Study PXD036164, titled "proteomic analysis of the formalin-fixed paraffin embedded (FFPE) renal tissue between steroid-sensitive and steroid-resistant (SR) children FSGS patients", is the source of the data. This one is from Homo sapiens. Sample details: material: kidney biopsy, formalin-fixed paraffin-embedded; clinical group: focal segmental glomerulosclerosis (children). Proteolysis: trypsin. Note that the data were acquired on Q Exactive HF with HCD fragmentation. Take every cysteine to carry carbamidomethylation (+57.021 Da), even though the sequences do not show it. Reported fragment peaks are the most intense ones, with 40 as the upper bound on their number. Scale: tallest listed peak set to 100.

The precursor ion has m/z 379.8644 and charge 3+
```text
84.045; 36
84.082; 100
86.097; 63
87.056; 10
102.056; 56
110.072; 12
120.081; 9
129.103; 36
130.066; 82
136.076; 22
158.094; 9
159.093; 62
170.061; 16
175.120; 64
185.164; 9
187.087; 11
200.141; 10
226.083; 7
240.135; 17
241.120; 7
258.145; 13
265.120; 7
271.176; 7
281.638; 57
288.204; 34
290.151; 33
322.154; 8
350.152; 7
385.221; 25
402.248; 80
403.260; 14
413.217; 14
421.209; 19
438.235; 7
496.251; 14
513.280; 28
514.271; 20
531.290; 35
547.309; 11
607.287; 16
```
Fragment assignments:
175.12: y1
288.20: y2
402.25: y3
531.29: y4
258.15: b2
421.21: b3
607.29: b4
158.09: y1-17
271.18: y2-17
385.22: y3-17
513.28: y4-18
240.14: b2-18
241.12: b2-17
322.15: YW-28 internal
350.15: YW internal
84.05: imm(E-18)
84.08: imm(K-17)
86.10: imm(L/I)
87.06: imm(N)
102.06: imm(E)
136.08: imm(Y)
159.09: imm(W)
Call: KEYWENLR - 99%
PTMs: none; Calculated monoisotopic mass: 1136.5615 Da; Precursor error: +8.7 ppm; Intensity explained: 66%; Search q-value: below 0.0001; Species: Homo sapiens; Observed mass: 1136.571 Da